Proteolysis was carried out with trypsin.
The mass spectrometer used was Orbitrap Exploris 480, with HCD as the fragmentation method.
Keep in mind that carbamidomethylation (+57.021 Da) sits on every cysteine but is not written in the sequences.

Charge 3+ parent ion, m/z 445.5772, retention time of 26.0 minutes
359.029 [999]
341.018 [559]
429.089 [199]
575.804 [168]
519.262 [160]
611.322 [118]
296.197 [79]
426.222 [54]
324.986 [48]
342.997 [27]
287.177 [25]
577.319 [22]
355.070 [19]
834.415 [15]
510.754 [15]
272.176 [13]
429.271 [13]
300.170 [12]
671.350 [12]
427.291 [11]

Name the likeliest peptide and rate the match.
  LAIWYDELRR [firm]

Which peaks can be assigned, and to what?
287.177 (y4²⁺), 426.222 (y6²⁺), 519.262 (y7²⁺), 575.804 (y8²⁺), 611.322 (y9²⁺), 671.350 (y5-NH3), 834.415 (y6-NH3), 510.754 (y7-NH3²⁺)

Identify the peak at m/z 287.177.
The peak at m/z 287.177 comes from y4²⁺, that is, the last 4 residues (ELRR), charge 2+.